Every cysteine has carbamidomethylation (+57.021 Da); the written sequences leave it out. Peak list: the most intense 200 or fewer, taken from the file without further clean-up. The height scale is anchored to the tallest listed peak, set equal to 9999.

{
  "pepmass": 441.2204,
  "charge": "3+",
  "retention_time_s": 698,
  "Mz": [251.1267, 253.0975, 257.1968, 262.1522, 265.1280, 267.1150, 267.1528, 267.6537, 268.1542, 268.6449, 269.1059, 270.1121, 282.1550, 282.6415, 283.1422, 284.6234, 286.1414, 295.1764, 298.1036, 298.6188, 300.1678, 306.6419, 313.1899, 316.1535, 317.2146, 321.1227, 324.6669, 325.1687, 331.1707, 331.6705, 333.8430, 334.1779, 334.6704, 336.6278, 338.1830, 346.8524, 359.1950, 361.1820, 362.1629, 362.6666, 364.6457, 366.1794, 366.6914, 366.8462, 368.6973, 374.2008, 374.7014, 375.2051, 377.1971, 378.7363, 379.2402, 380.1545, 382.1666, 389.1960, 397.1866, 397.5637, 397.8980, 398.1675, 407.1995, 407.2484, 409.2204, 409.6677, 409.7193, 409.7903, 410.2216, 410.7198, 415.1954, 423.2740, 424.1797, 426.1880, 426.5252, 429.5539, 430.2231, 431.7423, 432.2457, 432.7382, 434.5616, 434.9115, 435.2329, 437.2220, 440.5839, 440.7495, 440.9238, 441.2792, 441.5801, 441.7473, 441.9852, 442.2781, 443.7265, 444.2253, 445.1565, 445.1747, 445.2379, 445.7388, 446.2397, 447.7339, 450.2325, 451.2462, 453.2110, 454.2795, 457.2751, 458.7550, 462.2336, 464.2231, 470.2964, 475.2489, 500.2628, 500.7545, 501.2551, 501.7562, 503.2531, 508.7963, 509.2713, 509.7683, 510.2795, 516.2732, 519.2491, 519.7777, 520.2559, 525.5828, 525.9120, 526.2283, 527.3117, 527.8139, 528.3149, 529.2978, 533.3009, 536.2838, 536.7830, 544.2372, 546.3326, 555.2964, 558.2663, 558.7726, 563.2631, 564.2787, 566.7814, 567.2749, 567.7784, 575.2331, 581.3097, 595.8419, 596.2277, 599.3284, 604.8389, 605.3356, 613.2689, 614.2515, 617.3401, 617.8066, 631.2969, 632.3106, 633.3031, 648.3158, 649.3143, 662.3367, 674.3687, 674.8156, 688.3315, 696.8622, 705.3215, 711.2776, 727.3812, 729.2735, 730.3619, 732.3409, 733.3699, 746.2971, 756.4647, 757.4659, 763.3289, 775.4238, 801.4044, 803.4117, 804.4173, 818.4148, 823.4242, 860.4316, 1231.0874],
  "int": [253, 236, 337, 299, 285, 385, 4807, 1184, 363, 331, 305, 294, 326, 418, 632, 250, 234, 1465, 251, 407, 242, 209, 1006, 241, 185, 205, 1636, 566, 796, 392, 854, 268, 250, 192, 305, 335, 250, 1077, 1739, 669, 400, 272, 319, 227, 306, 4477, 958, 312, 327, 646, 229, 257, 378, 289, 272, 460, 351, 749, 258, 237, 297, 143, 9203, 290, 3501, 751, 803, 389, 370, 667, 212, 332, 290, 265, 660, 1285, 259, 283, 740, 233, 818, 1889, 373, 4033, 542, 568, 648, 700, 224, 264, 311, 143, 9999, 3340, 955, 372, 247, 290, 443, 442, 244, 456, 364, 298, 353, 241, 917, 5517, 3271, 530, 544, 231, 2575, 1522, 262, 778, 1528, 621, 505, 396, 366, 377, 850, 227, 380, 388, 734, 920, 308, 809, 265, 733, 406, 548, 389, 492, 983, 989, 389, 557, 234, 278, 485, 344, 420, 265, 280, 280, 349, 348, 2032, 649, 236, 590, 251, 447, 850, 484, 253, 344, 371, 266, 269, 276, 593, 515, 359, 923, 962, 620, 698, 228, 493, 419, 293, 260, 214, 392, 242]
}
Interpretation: SYRPLGEGTGER [good]
PTMs: none
Theoretical neutral mass: 1320.6422 Da
Share of listed intensity explained: 14%
Backbone bonds with an ion: 9 of 11
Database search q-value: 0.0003
Taxon: Myxococcus xanthus
Ion assignments: 251.1267 -> y5-18^2; 300.1678 -> b5-18^2; 361.1820 -> y3; 389.1960 -> b3-18; 407.1995 -> b3; 444.2253 -> y4-18; 462.2336 -> y4; 500.7545 -> b10-18^2; 501.2551 -> b10-18^2 13C; 501.7562 -> b10-18^2 13C2; 519.2491 -> y5; 520.2559 -> y5 13C; 536.2838 -> y10^2; 536.7830 -> y10^2 13C; 599.3284 -> b5-18; 617.3401 -> b5; 617.8066 -> y11^2; 674.3687 -> b6; 705.3215 -> y7; 803.4117 -> b7; 804.4173 -> b7 13C; 818.4148 -> y8; 860.4316 -> b8
Likely interfering peptide: GNKDESDQAAVDAMRR, charge 4, m/z 441.46; its peaks: 415.1954 -> b4; 533.3009 -> y4; 544.2372 -> b5; 746.2971 -> b7

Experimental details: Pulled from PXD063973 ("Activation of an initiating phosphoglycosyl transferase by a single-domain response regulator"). Sample source (organism): Myxococcus xanthus DK 1622. Conditions of this sample: strain: DK1622 background; material: cells. Protease: trypsin. These are HCD spectra acquired on Orbitrap Exploris 480.